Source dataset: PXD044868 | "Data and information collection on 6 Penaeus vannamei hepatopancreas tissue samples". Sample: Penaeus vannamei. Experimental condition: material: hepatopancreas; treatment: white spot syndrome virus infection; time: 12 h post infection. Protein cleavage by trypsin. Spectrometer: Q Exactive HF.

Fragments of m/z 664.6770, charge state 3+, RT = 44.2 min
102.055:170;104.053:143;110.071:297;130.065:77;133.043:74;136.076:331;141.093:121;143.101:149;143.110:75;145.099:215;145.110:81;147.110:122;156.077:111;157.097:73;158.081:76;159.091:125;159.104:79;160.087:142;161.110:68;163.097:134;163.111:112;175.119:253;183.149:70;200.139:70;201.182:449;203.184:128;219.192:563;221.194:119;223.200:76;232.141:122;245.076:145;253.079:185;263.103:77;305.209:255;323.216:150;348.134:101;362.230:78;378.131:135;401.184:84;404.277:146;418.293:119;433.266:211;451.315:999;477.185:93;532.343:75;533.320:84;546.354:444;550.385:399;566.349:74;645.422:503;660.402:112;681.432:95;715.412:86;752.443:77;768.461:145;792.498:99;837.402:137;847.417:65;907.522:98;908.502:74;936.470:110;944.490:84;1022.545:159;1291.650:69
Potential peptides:
1. [+304.2054]-VQAGIDEGANC[+57.0215]ILDGR [0.55]
Precursor neutral mass: 1991.009 Da
Fragment annotation: immonium E (102.055), immonium C(cam) (133.043), y1+ (175.119), y2+ (232.141), b1+ (404.277), b2+ (532.343), b4+ (660.402), y7+ (847.417)